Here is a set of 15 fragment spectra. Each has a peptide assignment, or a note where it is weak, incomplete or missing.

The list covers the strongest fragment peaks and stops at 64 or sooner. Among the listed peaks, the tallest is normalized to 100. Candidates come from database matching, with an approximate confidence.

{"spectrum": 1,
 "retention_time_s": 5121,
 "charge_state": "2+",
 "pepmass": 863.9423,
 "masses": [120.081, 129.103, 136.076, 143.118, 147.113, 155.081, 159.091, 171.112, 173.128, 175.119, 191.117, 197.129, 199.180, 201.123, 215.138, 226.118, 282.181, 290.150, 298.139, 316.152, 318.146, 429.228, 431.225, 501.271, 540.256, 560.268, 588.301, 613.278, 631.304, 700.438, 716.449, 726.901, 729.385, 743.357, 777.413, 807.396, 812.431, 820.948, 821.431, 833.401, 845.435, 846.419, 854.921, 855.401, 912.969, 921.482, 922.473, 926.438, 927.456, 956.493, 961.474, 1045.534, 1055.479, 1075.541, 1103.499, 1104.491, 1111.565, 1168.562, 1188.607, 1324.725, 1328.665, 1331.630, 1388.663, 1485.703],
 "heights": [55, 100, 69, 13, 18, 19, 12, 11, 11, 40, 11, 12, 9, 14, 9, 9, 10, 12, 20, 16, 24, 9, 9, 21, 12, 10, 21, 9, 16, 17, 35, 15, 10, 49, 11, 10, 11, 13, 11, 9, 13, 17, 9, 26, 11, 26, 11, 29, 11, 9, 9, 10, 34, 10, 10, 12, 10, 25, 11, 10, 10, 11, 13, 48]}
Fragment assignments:
  120.081 imm(F)
  136.076 imm(Y)
  159.091 imm(W)
  175.119 y1
  298.139 int(TVD-H2O)
  316.152 int(TVD)
  318.146 int(PGY)
  540.256 y3
  743.357 y12++
  807.396 y13++
  855.401 y6
  926.438 y7
  1055.479 y8
  1168.562 y9
  1331.630 y10
  1388.663 y11
  1485.703 y12
Interpretation: LKPGYLEATVDW[Dioxidation]FR (0.90)
Precursor mass error: -1.5 ppm | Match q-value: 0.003

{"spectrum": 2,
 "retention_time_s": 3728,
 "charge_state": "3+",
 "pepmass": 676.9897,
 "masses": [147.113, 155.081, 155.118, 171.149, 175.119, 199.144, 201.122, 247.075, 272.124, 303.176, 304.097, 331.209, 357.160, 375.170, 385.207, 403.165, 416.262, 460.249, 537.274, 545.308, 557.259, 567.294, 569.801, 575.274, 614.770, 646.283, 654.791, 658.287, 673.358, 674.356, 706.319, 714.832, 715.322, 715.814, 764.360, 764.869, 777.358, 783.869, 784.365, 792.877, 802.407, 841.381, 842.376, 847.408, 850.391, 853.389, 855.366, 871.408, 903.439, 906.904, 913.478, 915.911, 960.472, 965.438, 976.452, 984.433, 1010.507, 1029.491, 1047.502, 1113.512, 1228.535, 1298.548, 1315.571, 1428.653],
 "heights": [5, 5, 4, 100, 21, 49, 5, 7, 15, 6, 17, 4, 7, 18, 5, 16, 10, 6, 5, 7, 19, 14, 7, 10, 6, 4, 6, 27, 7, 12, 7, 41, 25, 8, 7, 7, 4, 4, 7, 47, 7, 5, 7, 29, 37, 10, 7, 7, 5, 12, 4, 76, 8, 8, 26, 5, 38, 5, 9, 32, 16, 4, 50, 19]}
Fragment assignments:
  171.149 a2
  175.119 y1
  199.144 b2
  201.122 int(IS)
  247.075 int(MD)
  272.124 int(DGV)
  303.176 y2
  304.097 int(EC[Propionamide])
  385.207 int(DGVI)
  403.165 int(VMDG)
  416.262 y3
  545.308 y4
  557.259 y8++
  614.770 y9++
  658.287 y10++
  673.358 y5
  706.319 y11-NH3++
  714.832 y11++
  764.360 y12++
  764.869 y12++ isotope
  783.869 y13-H2O++
  784.365 y13-NH3++
  792.877 y13++
  841.381 y14-H2O++
  847.408 y6
  850.391 y14++
  906.904 y15-H2O++
  915.911 y15++
  965.438 y16++
  976.452 y7
  1113.512 y8
  1228.535 y9
  1298.548 y10-NH3
  1315.571 y10
  1428.653 y11
Interpretation: VVMDGVISDHEC[Propionamide]QELQR (0.90)
Precursor mass error: +3.4 ppm | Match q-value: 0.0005

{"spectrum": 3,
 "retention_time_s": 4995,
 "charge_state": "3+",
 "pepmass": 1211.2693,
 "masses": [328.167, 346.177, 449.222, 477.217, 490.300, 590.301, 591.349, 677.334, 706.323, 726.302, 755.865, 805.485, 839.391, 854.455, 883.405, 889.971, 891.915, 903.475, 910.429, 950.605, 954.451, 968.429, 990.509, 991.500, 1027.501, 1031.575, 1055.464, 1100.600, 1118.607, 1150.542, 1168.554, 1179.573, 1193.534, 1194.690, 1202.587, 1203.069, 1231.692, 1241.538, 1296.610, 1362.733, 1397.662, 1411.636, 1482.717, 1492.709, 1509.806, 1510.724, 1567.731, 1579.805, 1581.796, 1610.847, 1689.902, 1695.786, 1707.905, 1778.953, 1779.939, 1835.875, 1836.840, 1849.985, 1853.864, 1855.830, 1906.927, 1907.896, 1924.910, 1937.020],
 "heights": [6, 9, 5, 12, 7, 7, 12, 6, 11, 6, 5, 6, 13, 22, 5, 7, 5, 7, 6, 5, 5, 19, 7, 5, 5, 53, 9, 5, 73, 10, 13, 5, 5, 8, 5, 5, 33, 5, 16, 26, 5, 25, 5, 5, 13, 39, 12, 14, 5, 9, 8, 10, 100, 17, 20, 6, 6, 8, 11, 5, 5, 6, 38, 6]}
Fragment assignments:
  328.167 int(PTF-H2O)
  346.177 int(PTF)
  477.217 int(PTFM)
  490.300 y5
  590.301 int(PTFMI)
  591.349 y6
  677.334 int(PTFMIS)
  706.323 b13++
  726.302 b7
  755.865 b14++
  839.391 b8
  854.455 y16++
  883.405 b17-NH3++
  889.971 y17++
  891.915 b17++
  954.451 b19-NH3++
  968.429 b9
  1031.575 y10
  1055.464 b10
  1100.600 y11-H2O
  1118.607 y11
  1150.542 b11-H2O
  1168.554 b11
  1231.692 y12
  1296.610 b12
  1362.733 y13
  1411.636 b13
  1482.717 a14
  1492.709 b14-H2O
  1509.806 y14
  1510.724 b14
  1567.731 b15
  1610.847 y15
  1689.902 y16-H2O
  1695.786 b16
  1707.905 y16
  1778.953 y17
  1836.840 b18-NH3
  1849.985 y18
  1853.864 b18
  1924.910 b19
  1937.020 y19
Interpretation: GISEDSHLESLQDVGQSAAPTFMISPE[Methyl]TVTGTGKK (0.60)

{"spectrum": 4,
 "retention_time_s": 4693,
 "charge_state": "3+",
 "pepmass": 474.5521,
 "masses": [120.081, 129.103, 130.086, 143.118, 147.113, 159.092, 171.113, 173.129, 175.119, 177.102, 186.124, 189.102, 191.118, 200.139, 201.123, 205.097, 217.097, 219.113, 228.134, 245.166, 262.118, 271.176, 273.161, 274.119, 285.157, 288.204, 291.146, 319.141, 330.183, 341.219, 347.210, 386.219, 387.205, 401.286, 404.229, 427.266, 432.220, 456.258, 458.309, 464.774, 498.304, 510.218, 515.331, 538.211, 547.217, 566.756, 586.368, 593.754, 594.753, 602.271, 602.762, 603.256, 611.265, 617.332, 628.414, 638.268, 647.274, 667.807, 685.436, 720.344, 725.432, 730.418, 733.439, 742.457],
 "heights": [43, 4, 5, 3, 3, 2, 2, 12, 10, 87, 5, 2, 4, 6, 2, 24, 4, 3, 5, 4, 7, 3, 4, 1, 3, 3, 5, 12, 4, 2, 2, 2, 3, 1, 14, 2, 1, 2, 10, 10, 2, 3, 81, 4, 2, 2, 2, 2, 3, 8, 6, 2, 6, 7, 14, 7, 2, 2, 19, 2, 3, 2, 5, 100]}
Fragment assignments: no assignments
Interpretation: no peptide assigned

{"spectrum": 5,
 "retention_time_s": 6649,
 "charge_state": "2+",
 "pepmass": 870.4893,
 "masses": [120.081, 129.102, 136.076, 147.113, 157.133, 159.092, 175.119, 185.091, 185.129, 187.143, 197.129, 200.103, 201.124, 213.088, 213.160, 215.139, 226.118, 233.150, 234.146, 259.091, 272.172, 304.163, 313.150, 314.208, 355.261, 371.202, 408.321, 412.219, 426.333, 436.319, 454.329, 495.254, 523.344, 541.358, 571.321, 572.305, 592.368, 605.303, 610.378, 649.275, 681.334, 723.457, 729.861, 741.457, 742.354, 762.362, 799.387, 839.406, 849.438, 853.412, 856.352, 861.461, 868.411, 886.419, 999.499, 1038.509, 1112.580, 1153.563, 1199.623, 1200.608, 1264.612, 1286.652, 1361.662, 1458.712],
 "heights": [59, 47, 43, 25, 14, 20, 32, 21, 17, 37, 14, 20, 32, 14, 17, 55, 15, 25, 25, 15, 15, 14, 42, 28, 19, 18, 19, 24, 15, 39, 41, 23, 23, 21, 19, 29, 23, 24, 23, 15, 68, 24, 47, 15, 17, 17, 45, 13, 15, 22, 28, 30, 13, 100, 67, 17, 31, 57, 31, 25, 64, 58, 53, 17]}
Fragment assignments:
  120.081 imm(F)
  129.102 y1-H2O
  147.113 y1
  234.146 y2
  314.208 int(SLI)
  355.261 b2
  371.202 y3
  426.333 a3
  436.319 b3-H2O
  454.329 b3
  523.344 b4-H2O
  541.358 b4
  605.303 y5
  610.378 b5-H2O
  723.457 b6-H2O
  742.354 y6
  799.387 y7
  868.411 y8-H2O
  886.419 y8
  999.499 y9
  1112.580 y10
  1199.623 y11
  1286.652 y12
Interpretation: [Myristoyl]-GSVSSLISGHSFHSK (0.85)
Precursor mass error: +1.3 ppm

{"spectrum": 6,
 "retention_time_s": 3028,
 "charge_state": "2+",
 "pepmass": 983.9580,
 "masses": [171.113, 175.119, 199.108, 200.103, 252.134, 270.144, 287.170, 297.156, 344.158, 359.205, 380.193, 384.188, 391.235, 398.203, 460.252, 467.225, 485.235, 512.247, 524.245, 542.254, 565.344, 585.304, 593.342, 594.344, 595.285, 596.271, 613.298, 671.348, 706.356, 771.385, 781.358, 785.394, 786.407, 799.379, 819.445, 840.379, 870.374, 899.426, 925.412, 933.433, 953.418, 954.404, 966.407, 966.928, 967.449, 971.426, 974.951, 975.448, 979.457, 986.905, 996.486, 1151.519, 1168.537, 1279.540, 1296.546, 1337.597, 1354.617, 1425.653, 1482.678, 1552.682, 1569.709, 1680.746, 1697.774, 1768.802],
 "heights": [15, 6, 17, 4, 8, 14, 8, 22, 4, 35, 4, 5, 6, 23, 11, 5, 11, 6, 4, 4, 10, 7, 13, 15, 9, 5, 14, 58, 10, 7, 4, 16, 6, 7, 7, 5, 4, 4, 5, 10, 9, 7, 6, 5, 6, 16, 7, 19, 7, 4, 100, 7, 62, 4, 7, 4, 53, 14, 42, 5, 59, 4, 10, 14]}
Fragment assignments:
  171.113 a2
  175.119 y1
  199.108 b2
  200.103 int(AQ)
  252.134 b3-H2O
  270.144 b3
  297.156 int(PAQ)
  344.158 int(AQSG)
  359.205 y3
  380.193 b4-H2O
  384.188 int(PAQS)
  398.203 b4
  460.252 y4
  467.225 b5-H2O
  485.235 b5
  512.247 int(PAQSGA)
  524.245 b6-H2O
  542.254 b6
  585.304 a7
  595.285 b7-H2O
  596.271 b7-NH3
  613.298 b7
  671.348 y6
  771.385 a8
  781.358 b8-H2O
  785.394 y7
  799.379 b8
  840.379 y15-H2O++
  899.426 y8
  933.433 y17++
  953.418 b9-H2O
  954.404 b9-NH3
  971.426 b9
  974.951 prec-H2O++
  975.448 prec-NH3++
  979.457 y9-NH3
  996.486 y9
  1151.519 y10-NH3
  1168.537 y10
  1279.540 b12-NH3
  1337.597 y11-NH3
  1354.617 y11
  1425.653 y12
  1482.678 y13
  1552.682 y14-NH3
  1569.709 y14
  1680.746 y15-NH3
  1697.774 y15
  1768.802 y16
Interpretation: TPAQSGAWD[Carbamidomethyl]PNNPNTPSR (0.90)
Precursor mass error: +4.3 ppm | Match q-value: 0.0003

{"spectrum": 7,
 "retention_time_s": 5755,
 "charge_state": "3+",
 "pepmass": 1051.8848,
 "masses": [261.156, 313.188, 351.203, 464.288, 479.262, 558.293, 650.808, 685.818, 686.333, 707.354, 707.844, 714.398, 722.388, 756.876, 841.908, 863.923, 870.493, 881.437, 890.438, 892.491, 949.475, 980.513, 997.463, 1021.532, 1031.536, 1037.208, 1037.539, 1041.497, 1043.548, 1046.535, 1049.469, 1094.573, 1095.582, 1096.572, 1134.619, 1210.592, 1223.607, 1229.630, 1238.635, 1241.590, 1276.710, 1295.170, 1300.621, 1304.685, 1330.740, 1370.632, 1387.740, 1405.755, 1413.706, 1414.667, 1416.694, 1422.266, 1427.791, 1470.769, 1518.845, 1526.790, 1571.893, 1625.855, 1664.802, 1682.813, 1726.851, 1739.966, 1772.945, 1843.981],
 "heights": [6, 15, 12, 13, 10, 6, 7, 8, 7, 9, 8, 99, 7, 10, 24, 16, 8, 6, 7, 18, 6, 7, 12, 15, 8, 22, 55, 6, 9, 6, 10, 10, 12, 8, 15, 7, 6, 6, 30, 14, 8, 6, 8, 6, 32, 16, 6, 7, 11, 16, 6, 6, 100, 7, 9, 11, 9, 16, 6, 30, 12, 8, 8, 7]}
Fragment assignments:
  313.188 int(PSK)
  351.203 int(PGPV)
  464.288 int(PGPVI)
  714.398 y13++
  722.388 y6
  863.923 b16++
  870.493 y16++
  892.491 y8
  1021.532 y9
  1041.497 b10
  1134.619 y10
  1330.740 y12
  1414.667 b13
  1427.791 y13
  1726.851 b16
  1739.966 y16
Interpretation: AT[Phospho]PGPVIPEVPFEPSKPPVIEGLSPTVYR (0.60)

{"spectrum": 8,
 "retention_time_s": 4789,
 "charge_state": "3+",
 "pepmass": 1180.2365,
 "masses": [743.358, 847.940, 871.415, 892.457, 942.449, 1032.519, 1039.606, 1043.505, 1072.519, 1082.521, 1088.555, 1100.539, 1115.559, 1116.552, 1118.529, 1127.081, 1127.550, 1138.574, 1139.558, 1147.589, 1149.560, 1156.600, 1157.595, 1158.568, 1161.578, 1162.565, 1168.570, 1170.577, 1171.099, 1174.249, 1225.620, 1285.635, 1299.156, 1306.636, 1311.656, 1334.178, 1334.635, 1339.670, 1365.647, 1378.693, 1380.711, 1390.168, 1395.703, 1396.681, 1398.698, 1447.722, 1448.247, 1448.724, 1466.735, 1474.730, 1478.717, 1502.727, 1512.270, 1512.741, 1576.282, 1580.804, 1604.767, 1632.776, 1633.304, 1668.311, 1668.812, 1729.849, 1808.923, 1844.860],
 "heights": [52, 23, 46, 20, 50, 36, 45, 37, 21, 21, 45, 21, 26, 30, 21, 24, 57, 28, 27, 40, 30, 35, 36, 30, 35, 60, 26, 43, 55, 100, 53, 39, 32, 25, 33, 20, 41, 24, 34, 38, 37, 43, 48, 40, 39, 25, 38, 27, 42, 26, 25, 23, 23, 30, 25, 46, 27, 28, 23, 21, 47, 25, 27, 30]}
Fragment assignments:
  743.358 b6
  847.940 y15++
  871.415 b7
  942.449 b8
  1032.519 y9
  1043.505 b9
  1100.539 b20++
  1118.529 y20-H2O++
  1127.550 y20++
  1138.574 b10-H2O
  1139.558 b10-NH3
  1156.600 b10
  1157.595 b10 isotope
  1174.249 prec-H2O+++
  1285.635 b11
  1299.156 y23++
  1334.635 y24++
  1339.670 y11
  1378.693 y12-H2O
  1390.168 y25-NH3++
  1396.681 y12
  1398.698 y25++
  1448.247 y26++
  1512.741 y27++
  1632.776 y29-NH3++
  1729.849 b15
  1844.860 b16
Interpretation: KEEQEVQATLESEEVDLNAGLH[Carbamidomethyl]GNWTLENAK (0.30)

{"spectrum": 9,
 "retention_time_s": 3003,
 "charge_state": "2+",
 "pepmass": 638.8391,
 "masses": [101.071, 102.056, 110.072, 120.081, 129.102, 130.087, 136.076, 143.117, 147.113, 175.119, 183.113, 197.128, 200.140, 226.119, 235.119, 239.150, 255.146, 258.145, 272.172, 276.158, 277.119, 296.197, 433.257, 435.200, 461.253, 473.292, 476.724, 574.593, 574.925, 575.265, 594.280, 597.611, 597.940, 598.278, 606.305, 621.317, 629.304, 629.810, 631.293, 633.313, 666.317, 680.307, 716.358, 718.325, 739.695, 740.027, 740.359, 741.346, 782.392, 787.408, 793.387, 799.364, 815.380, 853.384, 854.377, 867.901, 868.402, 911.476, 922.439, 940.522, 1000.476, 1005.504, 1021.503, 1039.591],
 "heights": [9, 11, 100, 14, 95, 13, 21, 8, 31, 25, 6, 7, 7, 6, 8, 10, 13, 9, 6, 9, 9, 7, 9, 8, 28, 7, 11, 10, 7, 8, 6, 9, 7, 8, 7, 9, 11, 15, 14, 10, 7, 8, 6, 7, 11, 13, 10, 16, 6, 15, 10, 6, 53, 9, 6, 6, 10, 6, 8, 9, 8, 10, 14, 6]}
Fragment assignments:
  102.056 imm(E)
  175.119 y1
  239.150 b2-NH3
  255.146 y2-NH3
  272.172 y2
  435.200 y3
  575.265 y5-H2O
  680.307 y6
  793.387 y7
  922.439 y8
  1005.504 b9
  1021.503 y9
Interpretation: VRVELSTGM[Dioxidation]PR (0.40)

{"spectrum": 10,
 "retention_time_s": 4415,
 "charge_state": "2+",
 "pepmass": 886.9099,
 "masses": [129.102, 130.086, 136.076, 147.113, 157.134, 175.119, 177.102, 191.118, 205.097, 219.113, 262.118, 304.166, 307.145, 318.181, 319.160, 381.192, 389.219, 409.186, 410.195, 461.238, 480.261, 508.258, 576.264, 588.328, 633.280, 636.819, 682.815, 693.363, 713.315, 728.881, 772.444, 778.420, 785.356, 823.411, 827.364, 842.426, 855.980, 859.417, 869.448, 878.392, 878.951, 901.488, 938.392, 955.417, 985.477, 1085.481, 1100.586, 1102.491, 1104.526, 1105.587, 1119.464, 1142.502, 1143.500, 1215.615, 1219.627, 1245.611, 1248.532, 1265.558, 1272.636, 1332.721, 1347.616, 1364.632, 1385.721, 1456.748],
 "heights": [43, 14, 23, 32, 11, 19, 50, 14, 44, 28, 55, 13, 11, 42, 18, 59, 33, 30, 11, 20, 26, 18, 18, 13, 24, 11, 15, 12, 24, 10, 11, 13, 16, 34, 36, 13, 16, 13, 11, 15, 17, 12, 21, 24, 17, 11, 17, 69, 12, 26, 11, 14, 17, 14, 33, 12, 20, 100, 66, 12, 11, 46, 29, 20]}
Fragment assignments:
  129.102 y1-H2O
  130.086 y1-NH3
  136.076 imm(Y)
  147.113 y1
  177.102 a2
  205.097 b2
  262.118 b3
  304.166 int(GFV)
  319.160 y2
  381.192 a4
  409.186 b4
  461.238 y4
  480.261 a5
  508.258 b5
  576.264 y5
  633.280 y10++
  682.815 y11++
  713.315 y6
  827.364 y7
  878.392 prec-NH3++
  938.392 y8-NH3
  955.417 y8
  1085.481 y9-NH3
  1102.491 y9
  1248.532 y10-NH3
  1265.558 y10
  1347.616 y11-NH3
  1364.632 y11
Interpretation: GFGFVYFQNHDAAD[Carbamidomethyl]K (0.75)

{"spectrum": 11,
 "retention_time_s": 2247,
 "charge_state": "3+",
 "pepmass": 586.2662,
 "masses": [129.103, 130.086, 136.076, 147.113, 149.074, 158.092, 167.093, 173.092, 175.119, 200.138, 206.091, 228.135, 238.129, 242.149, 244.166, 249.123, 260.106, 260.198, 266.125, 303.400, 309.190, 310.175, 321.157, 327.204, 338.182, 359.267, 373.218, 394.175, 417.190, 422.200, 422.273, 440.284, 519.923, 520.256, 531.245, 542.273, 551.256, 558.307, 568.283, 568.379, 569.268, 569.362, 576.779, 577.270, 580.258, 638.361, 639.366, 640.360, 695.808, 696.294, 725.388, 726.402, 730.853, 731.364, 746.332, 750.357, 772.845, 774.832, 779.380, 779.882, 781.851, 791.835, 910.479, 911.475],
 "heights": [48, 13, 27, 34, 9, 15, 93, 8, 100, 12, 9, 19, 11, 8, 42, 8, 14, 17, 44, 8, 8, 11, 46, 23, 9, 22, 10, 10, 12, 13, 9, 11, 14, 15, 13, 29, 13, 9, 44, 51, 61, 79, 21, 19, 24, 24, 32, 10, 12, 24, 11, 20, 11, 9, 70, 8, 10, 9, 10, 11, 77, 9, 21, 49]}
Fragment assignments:
  158.092 y1-NH3
  167.093 a1
  175.119 y1
  238.129 a2
  266.125 b2
  417.190 y6++
  531.245 y8++
  580.258 prec-H2O+++
  695.808 y11++
  696.294 b6
  746.332 y12++
  772.845 y13-H2O++
  781.851 y13++
  791.835 b13++
Interpretation: H[Carbamidomethyl]ATAEEVEEEERDR (0.40)

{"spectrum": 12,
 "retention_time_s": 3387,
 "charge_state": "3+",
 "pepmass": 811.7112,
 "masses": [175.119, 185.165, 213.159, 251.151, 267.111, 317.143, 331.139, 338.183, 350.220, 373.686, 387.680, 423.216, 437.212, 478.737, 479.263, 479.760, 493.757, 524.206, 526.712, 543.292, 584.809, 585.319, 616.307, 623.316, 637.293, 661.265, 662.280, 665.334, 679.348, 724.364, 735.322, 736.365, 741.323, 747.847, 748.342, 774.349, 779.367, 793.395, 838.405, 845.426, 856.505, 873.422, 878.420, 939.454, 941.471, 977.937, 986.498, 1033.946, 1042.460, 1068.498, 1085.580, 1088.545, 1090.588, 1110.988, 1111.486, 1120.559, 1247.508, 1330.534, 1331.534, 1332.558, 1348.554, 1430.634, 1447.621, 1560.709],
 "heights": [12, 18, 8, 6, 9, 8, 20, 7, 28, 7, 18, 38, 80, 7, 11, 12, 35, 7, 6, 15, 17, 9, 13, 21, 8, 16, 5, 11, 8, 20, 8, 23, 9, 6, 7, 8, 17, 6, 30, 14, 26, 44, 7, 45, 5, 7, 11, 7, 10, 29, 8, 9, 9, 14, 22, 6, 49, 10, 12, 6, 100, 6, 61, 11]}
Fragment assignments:
  185.165 a2
  213.159 b2
  350.220 b3
  479.263 b4
  977.937 y15++
  1033.946 y16-NH3++
  1042.460 y16++
  1110.988 y17++
  1111.486 y17++ isotope
Interpretation: VIHEQVNHRWEVC[Carbamidomethyl]LTMSEK plus a calcium ion in place of two protons (+37.947 Da), site not determined (0.30)

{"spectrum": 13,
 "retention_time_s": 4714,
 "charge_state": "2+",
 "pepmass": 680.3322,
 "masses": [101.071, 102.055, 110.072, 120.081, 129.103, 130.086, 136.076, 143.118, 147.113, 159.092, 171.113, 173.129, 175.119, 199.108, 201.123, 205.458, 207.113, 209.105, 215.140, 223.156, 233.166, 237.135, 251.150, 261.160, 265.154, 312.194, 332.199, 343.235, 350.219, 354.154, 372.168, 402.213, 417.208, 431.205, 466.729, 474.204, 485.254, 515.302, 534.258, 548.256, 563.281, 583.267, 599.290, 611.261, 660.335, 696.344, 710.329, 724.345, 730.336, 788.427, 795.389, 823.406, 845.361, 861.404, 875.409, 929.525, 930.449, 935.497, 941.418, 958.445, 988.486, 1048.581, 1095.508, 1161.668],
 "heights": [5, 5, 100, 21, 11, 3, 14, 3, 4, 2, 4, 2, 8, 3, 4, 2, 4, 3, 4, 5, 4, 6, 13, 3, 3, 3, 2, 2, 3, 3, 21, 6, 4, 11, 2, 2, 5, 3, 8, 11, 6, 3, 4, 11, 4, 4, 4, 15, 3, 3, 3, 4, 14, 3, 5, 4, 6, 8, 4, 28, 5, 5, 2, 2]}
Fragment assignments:
  110.072 imm(H)
  120.081 imm(F)
  136.076 imm(Y)
  207.113 a2
  209.105 int(AH)
  223.156 int(HL-CO)
  237.135 int(HV)
  251.150 int(HL)
  265.154 y2
  350.219 int(LHV)
  354.154 b3-H2O
  372.168 b3
  402.213 y3
  474.204 int(LNMD)
  485.254 b4
  515.302 y4
  548.256 b9++
  563.281 y9++
  599.290 b5
  730.336 b6
  845.361 b7
  875.409 y7
  930.449 a8
  941.418 b8-NH3
  958.445 b8
  988.486 y8
  1095.508 b9
Interpretation: YAHLNMDLHVF (0.99)
Precursor mass error: +4.2 ppm | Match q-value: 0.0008 | Termini: one end was not made by the enzyme

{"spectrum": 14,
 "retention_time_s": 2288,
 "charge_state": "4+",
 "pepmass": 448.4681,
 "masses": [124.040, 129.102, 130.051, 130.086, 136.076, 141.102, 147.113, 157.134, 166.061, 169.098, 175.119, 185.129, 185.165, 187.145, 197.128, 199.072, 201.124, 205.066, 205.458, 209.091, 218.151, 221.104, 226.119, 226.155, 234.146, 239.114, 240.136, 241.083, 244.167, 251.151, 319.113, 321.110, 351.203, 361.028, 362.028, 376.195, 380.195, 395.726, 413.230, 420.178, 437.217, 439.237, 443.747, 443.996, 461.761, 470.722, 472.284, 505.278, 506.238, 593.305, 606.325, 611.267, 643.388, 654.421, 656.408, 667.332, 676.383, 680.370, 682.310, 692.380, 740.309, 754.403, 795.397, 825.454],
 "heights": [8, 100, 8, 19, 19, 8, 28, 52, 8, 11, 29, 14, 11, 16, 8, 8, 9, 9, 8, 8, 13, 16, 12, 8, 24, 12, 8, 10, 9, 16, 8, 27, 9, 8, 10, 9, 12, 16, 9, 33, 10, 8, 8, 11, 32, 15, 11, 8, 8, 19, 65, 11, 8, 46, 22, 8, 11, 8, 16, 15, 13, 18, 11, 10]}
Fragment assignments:
  129.102 y1-H2O
  130.086 y1-NH3
  147.113 y1
  201.124 y2-NH3
  218.151 y2
  251.151 b2
  380.195 b3
  413.230 y8++
  437.217 b4
  461.761 y9++
  740.309 b6
  825.454 y8
Interpretation: IHEGC[Carbamidomethyl]E[Methyl]EPATHNALAK (0.65); IHE[Methyl]GC[Carbamidomethyl]EEPATHNALAK (0.15); IHEGC[Carbamidomethyl]EE[Methyl]PATHNALAK (0.05)

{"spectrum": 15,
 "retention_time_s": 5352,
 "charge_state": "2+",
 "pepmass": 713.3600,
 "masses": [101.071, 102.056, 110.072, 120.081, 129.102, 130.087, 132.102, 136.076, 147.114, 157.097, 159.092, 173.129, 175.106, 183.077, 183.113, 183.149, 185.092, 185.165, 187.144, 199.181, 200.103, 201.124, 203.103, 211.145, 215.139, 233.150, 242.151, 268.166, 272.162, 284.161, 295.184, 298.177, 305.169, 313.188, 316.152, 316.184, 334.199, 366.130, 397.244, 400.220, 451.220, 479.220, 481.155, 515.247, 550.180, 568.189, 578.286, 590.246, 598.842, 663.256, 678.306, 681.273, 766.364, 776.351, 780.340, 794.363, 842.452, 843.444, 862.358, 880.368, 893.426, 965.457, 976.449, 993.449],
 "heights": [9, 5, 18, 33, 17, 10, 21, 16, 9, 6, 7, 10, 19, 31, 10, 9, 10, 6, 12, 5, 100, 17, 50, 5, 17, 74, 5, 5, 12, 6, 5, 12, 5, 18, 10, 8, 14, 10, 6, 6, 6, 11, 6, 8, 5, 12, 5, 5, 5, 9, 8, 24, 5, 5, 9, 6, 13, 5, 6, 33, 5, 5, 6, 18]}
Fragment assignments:
  101.071 imm(Q)
  132.102 y1
  136.076 imm(Y)
  173.129 int(LS-CO)
  183.077 b2-NH3
  183.113 int(LS-H2O)
  185.092 int(TT-H2O)
  200.103 b2
  201.124 int(LS)
  203.103 int(TT)
  215.139 y2-H2O
  233.150 y2
  242.151 int(QL)
  313.188 b3
  316.152 int(LSD)
  316.184 y3-H2O
  334.199 y3
  366.130 int(SDY)
  400.220 b4
  481.155 int(DYSD)
  515.247 b5
  678.306 b6
  862.358 b8-H2O
  880.368 b8
  965.457 a9
  993.449 b9
Interpretation: AQLSDYSDIVTTL (0.99)
Precursor mass error: +1.4 ppm | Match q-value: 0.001 | Termini: one end was not made by the enzyme

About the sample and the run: Biological source: Homo sapiens. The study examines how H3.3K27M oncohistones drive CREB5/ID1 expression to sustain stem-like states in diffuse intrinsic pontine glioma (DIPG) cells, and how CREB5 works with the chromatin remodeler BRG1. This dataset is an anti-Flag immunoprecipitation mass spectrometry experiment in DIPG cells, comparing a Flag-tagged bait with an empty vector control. Digestion enzyme: trypsin. The measurements used Q Exactive HF as the mass spectrometer and HCD for fragmentation.